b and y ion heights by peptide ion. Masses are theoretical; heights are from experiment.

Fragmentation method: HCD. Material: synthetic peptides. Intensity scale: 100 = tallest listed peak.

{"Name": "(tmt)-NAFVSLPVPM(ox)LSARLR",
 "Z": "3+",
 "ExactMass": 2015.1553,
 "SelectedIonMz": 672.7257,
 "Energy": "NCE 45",
 "peak_list": {"175.119": [27, "y1"],"258.174": [2, "y4^2"],"288.203": [5, "y2"],"301.690": [1, "y5^2"],"344.213": [23, "b1"],"358.232": [3, "y6^2"],"415.250": [67, "b2"],"444.304": [3, "y3"],"480.276": [2, "y8^2"],"515.341": [3, "y4"],"562.319": [100, "b3"],"602.373": [6, "y5"],"661.387": [66, "b4"],"715.457": [6, "y6"],"748.419": [94, "b5"],"861.503": [24, "b6"],"862.493": [11, "y7"],"958.556": [1, "b7"],"959.545": [3, "y8"],"1057.624": [3, "b8"],"1058.614": [2, "y9"]}}

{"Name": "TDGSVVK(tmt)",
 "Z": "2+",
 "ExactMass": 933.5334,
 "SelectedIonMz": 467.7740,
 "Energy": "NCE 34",
 "peak_list": {"217.082": [30, "b2"],"274.103": [14, "b3"],"361.135": [7, "b4"],"376.276": [68, "y1"],"475.344": [100, "y2"],"574.413": [27, "y3"],"661.445": [11, "y4"],"718.466": [25, "y5"]}}

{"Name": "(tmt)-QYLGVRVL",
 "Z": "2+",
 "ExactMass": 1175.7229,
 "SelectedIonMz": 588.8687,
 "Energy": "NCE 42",
 "peak_list": {"132.102": [9, "y1"],"231.170": [20, "y2"],"358.229": [96, "b1"],"387.271": [11, "y3"],"410.258": [4, "y7^2"],"473.787": [42, "b6^2"],"486.340": [4, "y4"],"521.292": [82, "b2"],"523.321": [5, "b7^2"],"543.361": [22, "y5"],"634.376": [46, "b3"],"656.445": [18, "y6"],"691.398": [100, "b4"],"790.466": [28, "b5"],"819.509": [25, "y7"]}}

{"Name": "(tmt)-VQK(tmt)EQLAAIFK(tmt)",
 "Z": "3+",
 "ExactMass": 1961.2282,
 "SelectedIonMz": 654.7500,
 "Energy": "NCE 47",
 "peak_list": {"329.239": [73, "b1"],"376.276": [80, "y1"],"407.781": [16, "b3^2"],"457.297": [42, "b2"],"472.302": [59, "b4^2"],"523.344": [87, "y2"],"536.332": [100, "b5^2"],"592.874": [51, "b6^2"],"628.392": [44, "b7^2"],"636.428": [25, "y3"],"663.911": [13, "b8^2"],"707.465": [20, "y4"],"778.502": [18, "y5"],"814.555": [5, "b3"],"891.586": [5, "y6"],"943.598": [8, "b4"],"1071.656": [9, "b5"],"1184.740": [5, "b6"],"1255.777": [4, "b7"]}}

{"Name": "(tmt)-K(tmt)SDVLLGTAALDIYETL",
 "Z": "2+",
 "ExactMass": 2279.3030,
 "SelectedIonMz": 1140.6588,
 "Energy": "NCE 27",
 "peak_list": {"233.150": [3, "y2"],"362.192": [1, "y3"],"525.255": [3, "y4"],"587.428": [2, "b1"],"636.900": [4, "b8^2"],"638.340": [1, "y5"],"672.419": [7, "b9^2"],"707.937": [20, "b10^2"],"753.367": [1, "y6"],"764.479": [19, "b11^2"],"789.487": [8, "b3"],"821.993": [100, "b12^2"],"878.535": [58, "b13^2"],"888.555": [3, "b4"],"960.066": [28, "b14^2"],"1001.640": [5, "b5"],"1024.588": [45, "b15^2"],"1075.111": [22, "b16^2"],"1114.724": [7, "b6"],"1171.745": [2, "b7"],"1272.793": [3, "b8"],"1343.830": [4, "b9"],"1414.867": [3, "b10"],"1527.951": [3, "b11"],"1642.978": [2, "b12"],"1756.062": [1, "b13"]}}

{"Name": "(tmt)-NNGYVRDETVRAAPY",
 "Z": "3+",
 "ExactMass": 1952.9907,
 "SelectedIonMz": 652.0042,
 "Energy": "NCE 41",
 "peak_list": {"182.081": [13, "y1"],"279.134": [100, "y2"],"344.213": [14, "b1"],"350.171": [3, "y3"],"458.256": [10, "b2"],"467.259": [7, "b6^2"],"515.278": [33, "b3"],"524.772": [17, "b7^2"],"577.309": [4, "y5"],"589.302": [13, "y10^2"],"639.817": [19, "b9^2"],"676.378": [6, "y6"],"678.341": [24, "b4"],"689.352": [12, "b10^2"],"720.367": [2, "y12^2"],"777.425": [19, "y7"],"805.900": [2, "y14^2"],"906.468": [12, "y8"],"1021.495": [8, "y9"]}}

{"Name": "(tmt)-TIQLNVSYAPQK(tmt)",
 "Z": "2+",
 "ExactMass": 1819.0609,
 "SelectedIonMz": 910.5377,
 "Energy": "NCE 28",
 "peak_list": {"331.218": [19, "b1"],"376.276": [20, "y1"],"444.302": [24, "b2"],"504.334": [2, "y2"],"572.361": [28, "b3"],"601.387": [100, "y3"],"672.424": [30, "y4"],"685.445": [23, "b4"],"799.488": [26, "b5"],"835.488": [15, "y5"],"898.556": [33, "b6"],"922.520": [43, "y6"],"985.588": [15, "b7"],"1021.588": [13, "y7"],"1135.631": [20, "y8"],"1148.651": [14, "b8"],"1219.688": [45, "b9"],"1248.715": [12, "y9"],"1376.774": [11, "y10"],"1444.800": [4, "b11"],"1489.858": [6, "y11"]}}

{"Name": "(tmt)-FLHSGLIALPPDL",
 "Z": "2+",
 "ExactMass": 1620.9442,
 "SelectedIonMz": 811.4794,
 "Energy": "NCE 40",
 "peak_list": {"247.129": [12, "y2"],"344.182": [77, "y3"],"441.234": [100, "y4"],"442.763": [58, "b6^2"],"490.323": [35, "b2"],"499.305": [8, "b7^2"],"627.382": [19, "b3"],"714.414": [14, "b4"],"771.435": [27, "b5"],"884.519": [43, "b6"],"997.603": [21, "b7"],"1068.640": [18, "b8"]}}

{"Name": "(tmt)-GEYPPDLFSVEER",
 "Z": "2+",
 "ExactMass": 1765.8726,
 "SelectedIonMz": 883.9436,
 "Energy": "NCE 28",
 "peak_list": {"175.119": [32, "y1"],"287.192": [14, "b1"],"304.162": [44, "y2"],"416.234": [74, "b2"],"433.204": [3, "y3"],"532.273": [3, "y4"],"579.298": [100, "b3"],"594.798": [5, "y10^2"],"619.305": [9, "y5"],"676.350": [11, "b4"],"766.373": [4, "y6"],"879.457": [87, "y7"],"888.430": [83, "b6"],"1001.514": [11, "b7"],"1091.537": [10, "y9"],"1148.583": [10, "b8"],"1188.589": [64, "y10"],"1235.615": [5, "b9"],"1351.653": [21, "y11"],"1463.726": [14, "b11"],"1592.768": [7, "b12"]}}

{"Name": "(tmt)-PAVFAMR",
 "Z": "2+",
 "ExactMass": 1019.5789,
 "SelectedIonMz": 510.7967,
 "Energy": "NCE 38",
 "peak_list": {"175.119": [100, "y1"],"306.159": [6, "y2"],"377.197": [3, "y3"],"398.260": [22, "b2"],"497.328": [51, "b3"],"524.265": [9, "y4"],"623.333": [9, "y5"],"644.397": [51, "b4"],"694.370": [10, "y6"],"715.434": [59, "b5"],"846.474": [19, "b6"]}}

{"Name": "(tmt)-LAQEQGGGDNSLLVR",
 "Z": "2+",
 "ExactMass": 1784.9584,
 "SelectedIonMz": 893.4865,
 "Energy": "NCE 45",
 "peak_list": {"175.119": [98, "y1"],"274.187": [15, "y2"],"343.254": [100, "b1"],"387.271": [12, "y3"],"414.291": [66, "b2"],"500.355": [10, "y4"],"542.350": [53, "b3"],"587.388": [9, "y5"],"671.393": [37, "b4"],"701.430": [52, "y6"],"799.451": [26, "b5"],"816.457": [2, "y7"],"856.473": [11, "b6"],"873.479": [2, "y8"],"913.494": [8, "b7"],"930.500": [4, "y9"],"970.516": [5, "b8"],"987.522": [9, "y10"],"1085.542": [12, "b9"],"1115.580": [6, "y11"],"1199.585": [6, "b10"],"1244.623": [3, "y12"],"1286.617": [3, "b11"],"1372.682": [2, "y13"],"1443.719": [2, "y14"]}}

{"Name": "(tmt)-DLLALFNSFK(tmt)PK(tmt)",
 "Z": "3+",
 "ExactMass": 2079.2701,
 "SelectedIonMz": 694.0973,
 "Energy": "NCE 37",
 "peak_list": {"345.197": [32, "b1"],"376.276": [14, "y1"],"415.797": [9, "y3^2"],"458.281": [29, "b2"],"473.328": [100, "y2"],"489.331": [10, "y4^2"],"532.847": [15, "y5^2"],"571.365": [32, "b3"],"589.869": [13, "y6^2"],"642.402": [50, "b4"],"663.403": [17, "y7^2"],"719.945": [14, "y8^2"],"755.486": [56, "b5"],"804.482": [49, "b10^2"],"812.005": [15, "y10^2"],"830.586": [9, "y3"],"868.547": [9, "y11^2"],"902.555": [14, "b6"],"977.655": [6, "y4"],"1016.598": [8, "b7"],"1064.687": [8, "y5"],"1103.630": [7, "b8"],"1178.730": [8, "y6"],"1250.698": [3, "b9"],"1325.798": [7, "y7"],"1438.882": [2, "y8"],"1509.919": [2, "y9"],"1607.956": [2, "b10"]}}

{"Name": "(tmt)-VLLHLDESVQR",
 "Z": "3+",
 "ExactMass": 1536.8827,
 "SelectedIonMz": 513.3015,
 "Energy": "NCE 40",
 "peak_list": {"175.119": [26, "y1"],"303.178": [4, "y2"],"329.239": [16, "b1"],"346.736": [16, "b4^2"],"402.246": [3, "y3"],"403.279": [1, "b5^2"],"442.323": [73, "b2"],"460.792": [12, "b6^2"],"489.278": [17, "y4"],"492.249": [4, "y8^2"],"525.313": [3, "b7^2"],"555.407": [100, "b3"],"568.829": [2, "b8^2"],"618.321": [29, "y5"],"692.466": [7, "b4"],"733.348": [36, "y6"],"846.432": [23, "y7"],"983.490": [3, "y8"]}}